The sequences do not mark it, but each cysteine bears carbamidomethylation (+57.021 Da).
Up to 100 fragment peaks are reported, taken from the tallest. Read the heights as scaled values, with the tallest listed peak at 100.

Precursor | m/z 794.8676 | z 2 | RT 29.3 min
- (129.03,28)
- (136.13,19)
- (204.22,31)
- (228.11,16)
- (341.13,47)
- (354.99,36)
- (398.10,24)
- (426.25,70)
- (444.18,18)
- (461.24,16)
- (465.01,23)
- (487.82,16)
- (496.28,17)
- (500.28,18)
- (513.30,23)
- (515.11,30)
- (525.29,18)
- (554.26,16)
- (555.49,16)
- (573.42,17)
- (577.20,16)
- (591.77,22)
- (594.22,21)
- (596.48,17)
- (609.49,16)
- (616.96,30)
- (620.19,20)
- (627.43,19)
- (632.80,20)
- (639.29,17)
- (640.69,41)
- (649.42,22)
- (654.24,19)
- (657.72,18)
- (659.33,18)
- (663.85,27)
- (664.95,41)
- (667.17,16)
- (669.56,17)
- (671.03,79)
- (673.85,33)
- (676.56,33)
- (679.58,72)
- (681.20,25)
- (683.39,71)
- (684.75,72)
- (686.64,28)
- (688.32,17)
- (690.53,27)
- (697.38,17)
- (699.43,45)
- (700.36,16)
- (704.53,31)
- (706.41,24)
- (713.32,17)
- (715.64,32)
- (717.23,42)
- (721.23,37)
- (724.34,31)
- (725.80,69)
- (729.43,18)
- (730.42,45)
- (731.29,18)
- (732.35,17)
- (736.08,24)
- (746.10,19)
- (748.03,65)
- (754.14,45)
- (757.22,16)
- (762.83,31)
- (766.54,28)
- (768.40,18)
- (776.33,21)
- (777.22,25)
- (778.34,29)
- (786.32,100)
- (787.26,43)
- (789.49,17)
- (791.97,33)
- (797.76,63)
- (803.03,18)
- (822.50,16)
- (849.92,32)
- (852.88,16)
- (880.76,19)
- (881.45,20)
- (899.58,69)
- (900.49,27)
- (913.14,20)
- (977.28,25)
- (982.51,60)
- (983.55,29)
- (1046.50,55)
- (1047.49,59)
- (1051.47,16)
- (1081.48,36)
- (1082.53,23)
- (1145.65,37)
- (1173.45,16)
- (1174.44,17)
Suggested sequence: EGADAVM(ox)LSGETAHGK (99%)
Calculated mass: 1587.7199 Da; Precursor error: +0.5 ppm; Explained intensity: 19%; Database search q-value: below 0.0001; Precursor neutral mass: 1587.721 Da; Stretches of unproven order: G2-A5, L8-S9, G10-E11, T12-A13, G15-K16
Peaks accounted for:
y2 204.22
y3 341.13
y5 513.30
y7 699.43
y9 899.58
y10 1046.50
y11 1145.65
y11^2 573.42
y15^2 730.42
b5 444.18
y5-17 496.28
y8-18 768.40
y9-18 881.45
b5-18 426.25
b6-18 525.29
y7 iso1 700.36
y9 iso1 900.49

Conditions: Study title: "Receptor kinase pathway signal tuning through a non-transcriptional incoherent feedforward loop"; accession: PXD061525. Biological source: Arabidopsis thaliana. Sample conditions: treatment: CLE45 peptide; material: roots; dose: 20 nM; time: 3 h treatment; extract: anti-GFP immunoprecipitate, gel lane 15-250 kDa. The peptides result from digestion with trypsin. MS/MS acquired on Orbitrap Fusion. The fragment scans are low resolution (about ±0.5 m/z).